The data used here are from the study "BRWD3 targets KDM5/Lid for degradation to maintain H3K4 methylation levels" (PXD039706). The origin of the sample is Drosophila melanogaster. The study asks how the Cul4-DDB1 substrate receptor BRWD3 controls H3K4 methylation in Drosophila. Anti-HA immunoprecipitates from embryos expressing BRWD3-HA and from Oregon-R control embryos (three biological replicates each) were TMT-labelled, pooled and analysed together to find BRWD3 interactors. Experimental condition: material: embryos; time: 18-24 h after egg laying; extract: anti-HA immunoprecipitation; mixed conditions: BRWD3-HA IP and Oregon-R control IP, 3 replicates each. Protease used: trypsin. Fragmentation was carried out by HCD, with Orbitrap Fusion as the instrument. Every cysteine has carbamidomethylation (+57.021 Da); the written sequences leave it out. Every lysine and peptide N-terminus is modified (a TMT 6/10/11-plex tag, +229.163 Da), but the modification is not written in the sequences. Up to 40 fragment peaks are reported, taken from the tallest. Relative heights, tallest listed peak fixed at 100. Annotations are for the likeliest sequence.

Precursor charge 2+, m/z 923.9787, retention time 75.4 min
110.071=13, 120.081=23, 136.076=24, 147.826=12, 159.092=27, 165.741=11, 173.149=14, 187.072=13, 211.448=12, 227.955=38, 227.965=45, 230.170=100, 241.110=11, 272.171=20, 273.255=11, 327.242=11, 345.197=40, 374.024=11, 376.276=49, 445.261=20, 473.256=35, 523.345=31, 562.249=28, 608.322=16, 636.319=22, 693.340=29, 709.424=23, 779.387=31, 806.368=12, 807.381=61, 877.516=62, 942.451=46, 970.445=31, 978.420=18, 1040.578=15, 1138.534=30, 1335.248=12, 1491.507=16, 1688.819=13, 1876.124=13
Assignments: 376.28: y1; 523.35: y2; 709.42: y3; 877.52: y5; 1040.58: y6; 345.20: b1; 473.26: b2; 636.32: b3; 693.34: b4; 807.38: b5; 970.45: b6; 1138.53: b8; 445.26: a2; 608.32: a3; 779.39: a5; 942.45: a6; 120.08: imm F; 136.08: imm Y; 159.09: imm W; 230.17: intact tag
Assignment: DQYGNYPAWFK (firm, 99%)
Mods: only the fixed ones; Elemental formula: C83[13C]8H125N17[15N]2O22; Precursor mass error: -1.5 ppm; From protein: GEO12024p1 (Dmel\CG15019, Q9VZC8); Order not fixed by the main ion series: P7-A8